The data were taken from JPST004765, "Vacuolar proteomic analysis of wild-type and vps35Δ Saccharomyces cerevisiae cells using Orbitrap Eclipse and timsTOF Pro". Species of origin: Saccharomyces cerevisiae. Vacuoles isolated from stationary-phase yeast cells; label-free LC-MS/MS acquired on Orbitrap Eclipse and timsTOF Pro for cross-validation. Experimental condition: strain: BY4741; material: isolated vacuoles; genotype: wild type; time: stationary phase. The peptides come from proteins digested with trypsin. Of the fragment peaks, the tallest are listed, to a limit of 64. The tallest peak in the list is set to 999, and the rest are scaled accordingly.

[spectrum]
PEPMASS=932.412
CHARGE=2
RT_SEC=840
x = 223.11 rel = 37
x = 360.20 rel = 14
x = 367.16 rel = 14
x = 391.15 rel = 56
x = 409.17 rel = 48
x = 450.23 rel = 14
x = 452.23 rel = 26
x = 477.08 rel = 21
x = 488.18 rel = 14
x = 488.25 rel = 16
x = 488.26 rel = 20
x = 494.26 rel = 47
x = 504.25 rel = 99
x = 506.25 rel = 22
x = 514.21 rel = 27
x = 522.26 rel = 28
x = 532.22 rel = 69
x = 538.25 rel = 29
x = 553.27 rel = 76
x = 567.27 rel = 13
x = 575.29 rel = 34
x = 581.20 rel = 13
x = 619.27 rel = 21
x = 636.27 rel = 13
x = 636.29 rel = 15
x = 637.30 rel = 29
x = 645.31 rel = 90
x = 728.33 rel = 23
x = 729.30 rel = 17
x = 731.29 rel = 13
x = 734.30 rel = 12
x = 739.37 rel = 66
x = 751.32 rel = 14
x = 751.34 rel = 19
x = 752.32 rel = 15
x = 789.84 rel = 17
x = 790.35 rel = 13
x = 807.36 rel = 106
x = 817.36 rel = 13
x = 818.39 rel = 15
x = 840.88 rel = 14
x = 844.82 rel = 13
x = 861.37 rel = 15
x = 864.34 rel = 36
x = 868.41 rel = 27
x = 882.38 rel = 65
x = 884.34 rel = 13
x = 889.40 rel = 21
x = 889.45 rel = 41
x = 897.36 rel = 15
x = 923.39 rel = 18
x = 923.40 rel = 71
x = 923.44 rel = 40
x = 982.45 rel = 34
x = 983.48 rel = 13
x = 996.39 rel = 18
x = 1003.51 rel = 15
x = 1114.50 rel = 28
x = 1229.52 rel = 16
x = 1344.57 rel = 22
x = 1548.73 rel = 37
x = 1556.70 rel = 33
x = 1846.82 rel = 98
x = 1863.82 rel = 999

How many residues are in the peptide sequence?
It contains 16 residues.

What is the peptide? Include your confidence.
- SYGTINDMNESVTNYR (99%)

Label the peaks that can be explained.
223.11 = a2; 391.15 = b4-H2O; 409.17 = b4; 452.23 = y3; 494.26 = a5; 504.25 = b5-H2O; 522.26 = b5; 553.27 = y4; 619.27 = b6-NH3; 636.29 = b6; 728.33 = y12 2+; 734.30 = b7-NH3; 739.37 = y6; 751.32 = b7; 807.36 = y14 2+; 868.41 = y7; 882.38 = b8; 923.40 = p-H2O 2+; 982.45 = y8; 1556.70 = y13; 1863.82 = p

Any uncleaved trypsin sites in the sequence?
Missed sites: 0.

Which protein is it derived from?
Autophagy-related protein 22 (ATG22, P25568), residues 2 to 17.